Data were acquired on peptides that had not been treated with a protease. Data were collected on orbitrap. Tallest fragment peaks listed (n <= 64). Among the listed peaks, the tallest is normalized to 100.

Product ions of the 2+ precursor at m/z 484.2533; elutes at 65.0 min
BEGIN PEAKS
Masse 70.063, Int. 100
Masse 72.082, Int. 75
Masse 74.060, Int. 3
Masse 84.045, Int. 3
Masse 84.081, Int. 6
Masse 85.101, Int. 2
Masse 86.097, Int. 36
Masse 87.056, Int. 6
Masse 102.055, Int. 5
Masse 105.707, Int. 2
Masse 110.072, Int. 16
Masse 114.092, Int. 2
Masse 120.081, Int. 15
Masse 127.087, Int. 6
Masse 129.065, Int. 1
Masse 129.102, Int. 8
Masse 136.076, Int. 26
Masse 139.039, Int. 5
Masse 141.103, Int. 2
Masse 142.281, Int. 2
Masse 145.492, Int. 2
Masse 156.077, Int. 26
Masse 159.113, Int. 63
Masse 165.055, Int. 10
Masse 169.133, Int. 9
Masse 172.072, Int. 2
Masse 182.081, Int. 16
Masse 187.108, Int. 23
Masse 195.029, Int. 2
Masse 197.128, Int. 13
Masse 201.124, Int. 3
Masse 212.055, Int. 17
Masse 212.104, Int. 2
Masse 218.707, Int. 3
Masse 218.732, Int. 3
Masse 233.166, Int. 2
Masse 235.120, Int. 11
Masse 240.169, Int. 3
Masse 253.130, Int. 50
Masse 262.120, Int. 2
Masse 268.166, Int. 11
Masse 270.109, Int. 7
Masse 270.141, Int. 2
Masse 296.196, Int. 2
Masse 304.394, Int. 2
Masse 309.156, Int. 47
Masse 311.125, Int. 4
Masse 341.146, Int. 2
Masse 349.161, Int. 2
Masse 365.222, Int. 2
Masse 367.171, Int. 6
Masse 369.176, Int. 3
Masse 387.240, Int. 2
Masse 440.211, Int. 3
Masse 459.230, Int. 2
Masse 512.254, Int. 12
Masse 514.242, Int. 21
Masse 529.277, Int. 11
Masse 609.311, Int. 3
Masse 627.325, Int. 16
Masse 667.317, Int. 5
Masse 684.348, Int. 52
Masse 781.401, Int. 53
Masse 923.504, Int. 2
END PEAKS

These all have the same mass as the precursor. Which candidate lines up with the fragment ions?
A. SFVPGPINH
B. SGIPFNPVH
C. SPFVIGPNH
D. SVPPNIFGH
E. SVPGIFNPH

Pick E, SVPGIFNPH.

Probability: 99%
Labelled peaks: y1 156.077, y2 253.130, y3 367.171, y4 514.242, y5 627.325, y6 684.348, y7 781.401, b2 187.108, y2-H2O 235.120, y3-H2O 349.161, y6-NH3 667.317, a2 159.113, internal-VP-CO 169.133, internal-VP 197.128, internal-NP 212.104, internal-FN 262.120, internal-PGI 268.166, internal-PGIFN 529.277, immonium P 70.063, immonium V 72.082, immonium L/I 86.097, immonium N 87.056, immonium H 110.072, immonium F 120.081